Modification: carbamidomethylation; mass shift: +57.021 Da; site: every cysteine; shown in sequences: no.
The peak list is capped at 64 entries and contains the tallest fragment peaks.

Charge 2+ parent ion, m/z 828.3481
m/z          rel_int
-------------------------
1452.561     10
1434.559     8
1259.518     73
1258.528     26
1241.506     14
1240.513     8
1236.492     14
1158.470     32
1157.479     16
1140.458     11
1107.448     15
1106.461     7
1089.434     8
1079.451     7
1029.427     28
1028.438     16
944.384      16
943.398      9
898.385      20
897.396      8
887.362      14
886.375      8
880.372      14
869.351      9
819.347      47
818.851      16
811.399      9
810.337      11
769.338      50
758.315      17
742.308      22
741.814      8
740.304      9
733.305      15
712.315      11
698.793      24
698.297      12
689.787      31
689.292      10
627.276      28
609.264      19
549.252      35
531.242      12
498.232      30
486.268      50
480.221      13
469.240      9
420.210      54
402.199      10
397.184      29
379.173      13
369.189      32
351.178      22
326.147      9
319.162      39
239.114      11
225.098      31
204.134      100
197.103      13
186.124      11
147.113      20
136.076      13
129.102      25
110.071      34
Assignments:
147.11,y1 +K
204.13,y2 +G
319.16,y3 +D
420.21,y4 +T
549.25,y5 +E
712.32,y6 +Y
769.34,y7 +G
898.39,y8 +Q[Deamidated]
1029.43,y9 +M
1158.47,y10 +E
1259.52,y11 +T
698.79,y12(2+) +H
742.31,y13(2+) +S
397.18,b4
498.23,b5 +T
627.28,b6 +E
758.32,b7 +M
887.36,b8 +Q[Deamidated]
944.38,b9 +G
1107.45,b10 +Y
1236.49,b11 +E
1452.56,b13 +TD
129.10,y1-18
186.12,y2-18
402.20,y4-18
531.24,y5-18
880.37,y8-18
1140.46,y10-18
1241.51,y11-18
689.79,y12-18(2+)
733.31,y13-18(2+)
379.17,b4-18
480.22,b5-18
609.26,b6-18
740.30,b7-18
869.35,b8-18
1089.43,b10-18
1434.56,b13-18
369.19,a4
1079.45,a10
819.35,precursor-18(2+)
197.10,int SH-28
225.10,int SH
239.11,int HT
326.15,int TSH
110.07,immonium H
136.08,immonium Y
Proposed peptide: ATSHTEMQ[Deamidated]GYETDGK [98%]
Modified residues: deamidation on Q8
Molecular formula: C67H102N18O29S
Matched intensity: 82%
Bonds covered: 13 of 14
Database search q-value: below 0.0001
Taxon: Prevotella intermedia
Residues whose order the peaks leave open: A1-T2

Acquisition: The sample under study is from Prevotella intermedia ATCC 25611 = DSM 20706. Sample details: strain: ATCC 25611. Proteins were proteolysed with trypsin. MS instrument: Orbitrap Fusion Lumos.